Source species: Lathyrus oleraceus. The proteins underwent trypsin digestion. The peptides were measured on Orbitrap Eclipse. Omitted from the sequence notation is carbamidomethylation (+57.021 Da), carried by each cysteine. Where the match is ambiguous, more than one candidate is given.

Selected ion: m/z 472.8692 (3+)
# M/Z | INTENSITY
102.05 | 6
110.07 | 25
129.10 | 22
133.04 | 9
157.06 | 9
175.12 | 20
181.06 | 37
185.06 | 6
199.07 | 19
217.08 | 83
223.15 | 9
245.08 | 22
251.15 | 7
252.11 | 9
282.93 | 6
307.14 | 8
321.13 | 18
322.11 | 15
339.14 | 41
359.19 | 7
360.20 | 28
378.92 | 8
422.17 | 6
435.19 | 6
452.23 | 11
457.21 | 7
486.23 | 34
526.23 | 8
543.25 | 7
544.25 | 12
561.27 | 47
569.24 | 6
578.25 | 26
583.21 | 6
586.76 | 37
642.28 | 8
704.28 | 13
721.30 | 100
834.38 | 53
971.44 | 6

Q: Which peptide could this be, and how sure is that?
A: DESNHICSNGQR (99%)

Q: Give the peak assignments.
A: {"102.05": "imm E", "110.07": "imm H", "133.04": "imm C(cam)", "175.12": "y1", "217.08": "a2", "223.15": "internal HI-CO", "245.08": "b2", "251.15": "internal HI", "252.11": "internal NH", "321.13": "internal SNH-H2O", "339.14": "internal SNH", "360.20": "y3", "452.23": "internal SNHI", "457.21": "y4-NH3", "486.23": "y8 2+", "543.25": "y9 2+", "544.25": "y5-NH3", "561.27": "y5", "578.25": "y10-NH3 2+", "583.21": "b5", "586.76": "y10 2+", "642.28": "y11-H2O 2+", "704.28": "y6-NH3", "721.30": "y6", "834.38": "y7", "971.44": "y8"}

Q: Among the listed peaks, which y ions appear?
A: y1, y3, y5, y6, y7, y8, y9 and y10.